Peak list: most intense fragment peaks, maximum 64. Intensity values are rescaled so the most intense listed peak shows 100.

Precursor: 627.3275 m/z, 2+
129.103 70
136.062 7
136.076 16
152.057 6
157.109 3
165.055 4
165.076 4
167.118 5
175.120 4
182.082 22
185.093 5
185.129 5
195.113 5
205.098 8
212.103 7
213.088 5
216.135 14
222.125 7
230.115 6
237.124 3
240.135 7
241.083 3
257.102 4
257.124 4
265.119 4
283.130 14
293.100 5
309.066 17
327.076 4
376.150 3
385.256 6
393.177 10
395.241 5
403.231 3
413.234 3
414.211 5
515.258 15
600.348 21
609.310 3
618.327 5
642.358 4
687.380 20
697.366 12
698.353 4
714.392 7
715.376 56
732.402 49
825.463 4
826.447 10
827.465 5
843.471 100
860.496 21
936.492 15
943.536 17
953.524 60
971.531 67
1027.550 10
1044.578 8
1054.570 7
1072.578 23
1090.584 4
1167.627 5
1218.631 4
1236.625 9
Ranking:
  REQTLSKQTY (prob. 0.99)
Modifications: none | Elemental formula: C53H88N16O19 | Intensity explained: 59% | Cleavages seen: 6 of 9 | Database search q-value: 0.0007 | From protein: IQ motif and SEC7 domain-containing protein 1 (IQSEC1, Q6DN90) | Protein positions: 496-505 | Measured neutral mass: 1252.640 Da | Order not shown by the fragments: R1-Q3, L5-S6
Marked peaks:
b7 843.47
b8 971.53
b8-H2O 953.52
b6 715.38
b9 1072.58
y1 182.08
a6 687.38
a8 943.54
Imm-Y 136.08
b4 515.26
internal SK 216.14
y2 283.13
b6-H2O 697.37
y3-H2O 393.18
b7-NH3 826.45
a9 1044.58
b9-H2O 1054.57
internal QT-H2O 212.10
internal QT 230.12
precursor-H2O^2 618.33
b3 414.21
b6-NH3 698.35
b7-H2O 825.46
y2-H2O 265.12
b7-H2O^2 413.23

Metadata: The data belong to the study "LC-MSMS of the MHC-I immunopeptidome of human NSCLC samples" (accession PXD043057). The sample comes from Homo sapiens. The sample: material: lung tumor tissue; clinical group: non-small cell lung carcinoma; extract: MHC class I immunoprecipitation (W6/32), eluted peptides. The peptides went into the measurement without being digested by a protease. The peptides were measured on orbitrap.